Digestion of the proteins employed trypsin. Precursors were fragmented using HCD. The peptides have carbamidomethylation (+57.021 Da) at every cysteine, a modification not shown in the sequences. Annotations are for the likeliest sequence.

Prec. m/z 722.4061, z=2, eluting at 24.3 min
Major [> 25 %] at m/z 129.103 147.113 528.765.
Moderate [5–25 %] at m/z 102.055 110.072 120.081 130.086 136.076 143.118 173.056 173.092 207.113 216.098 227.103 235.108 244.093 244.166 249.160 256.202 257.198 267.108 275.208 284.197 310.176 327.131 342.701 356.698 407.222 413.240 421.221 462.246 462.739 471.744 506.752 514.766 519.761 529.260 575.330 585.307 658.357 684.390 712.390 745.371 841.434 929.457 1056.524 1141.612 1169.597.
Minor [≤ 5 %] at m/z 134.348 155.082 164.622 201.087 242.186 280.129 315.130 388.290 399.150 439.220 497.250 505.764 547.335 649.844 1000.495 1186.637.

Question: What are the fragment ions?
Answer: 147.113 -> y1, 275.208 -> y2, 388.290 -> y3, 235.108 -> b2, 462.246 -> b4, 575.330 -> b5, 712.390 -> b6, 356.698 -> b6^2, 841.434 -> b7, 421.221 -> b7^2, 471.744 -> b8^2, 1056.524 -> b9, 528.765 -> b9^2, 1169.597 -> b10, 585.307 -> b10^2, 129.103 -> y1-H2O, 130.086 -> y1-NH3, 257.198 -> y2-H2O, 462.739 -> b8-H2O^2, 519.761 -> b9-H2O^2, 207.113 -> a2, 547.335 -> a5, 684.390 -> a6, 1141.612 -> a10, 216.098 -> internal TN, 242.186 -> internal LK, 267.108 -> internal HE, 102.055 -> imm(E), 110.072 -> imm(H), 120.081 -> imm(F)

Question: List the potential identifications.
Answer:
- SFARIHETNLKK 99%

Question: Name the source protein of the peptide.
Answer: Aconitate hydratase, mitochondrial (Aco2, Q99KI0), residues 690 to 701.

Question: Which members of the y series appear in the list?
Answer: y1, y2 and y3.

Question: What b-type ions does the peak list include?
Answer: b2, b4, b5, b6, b7, b8, b9 and b10.